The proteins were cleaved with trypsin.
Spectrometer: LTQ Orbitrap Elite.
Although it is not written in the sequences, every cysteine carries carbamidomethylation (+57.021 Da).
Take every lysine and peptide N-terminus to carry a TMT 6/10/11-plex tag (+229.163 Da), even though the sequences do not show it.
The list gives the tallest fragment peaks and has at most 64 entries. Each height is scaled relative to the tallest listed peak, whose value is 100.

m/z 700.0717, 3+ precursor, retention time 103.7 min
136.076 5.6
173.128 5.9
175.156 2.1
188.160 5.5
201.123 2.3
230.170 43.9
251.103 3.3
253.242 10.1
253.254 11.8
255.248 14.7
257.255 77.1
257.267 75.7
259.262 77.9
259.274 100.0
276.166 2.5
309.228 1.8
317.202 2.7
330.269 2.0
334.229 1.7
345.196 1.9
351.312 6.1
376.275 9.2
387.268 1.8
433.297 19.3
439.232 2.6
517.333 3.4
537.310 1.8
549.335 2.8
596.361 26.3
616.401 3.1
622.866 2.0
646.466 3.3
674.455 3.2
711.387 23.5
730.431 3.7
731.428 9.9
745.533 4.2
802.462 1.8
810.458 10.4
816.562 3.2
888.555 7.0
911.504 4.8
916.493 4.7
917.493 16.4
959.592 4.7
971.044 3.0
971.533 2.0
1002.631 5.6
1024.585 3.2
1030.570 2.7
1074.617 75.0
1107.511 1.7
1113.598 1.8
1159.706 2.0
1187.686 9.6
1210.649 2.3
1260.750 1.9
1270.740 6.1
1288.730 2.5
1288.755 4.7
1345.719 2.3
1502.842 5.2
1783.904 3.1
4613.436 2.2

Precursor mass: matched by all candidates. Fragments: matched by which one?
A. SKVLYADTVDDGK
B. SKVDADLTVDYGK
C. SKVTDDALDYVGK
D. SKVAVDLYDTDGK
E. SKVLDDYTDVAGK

Which one? B, SKVDADLTVDYGK. Matched b and y ion counts: 5 for A, 16 for B, 7 for C, 5 for D and 5 for E.

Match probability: 99%
Matched peaks:
  376.275 y1
  433.297 y2
  596.361 y3
  711.387 y4
  810.458 y5
  911.504 y6
  1024.585 y7
  1210.649 y9
  317.202 b1
  674.455 b2
  387.268 b3++
  888.555 b4
  959.592 b5
  1074.617 b6
  1288.755 b8
  1502.842 b10
  1270.740 b8-H2O
  646.466 a2
  745.533 a3
  1260.750 a8
  136.076 immonium Y
  230.170 tag ion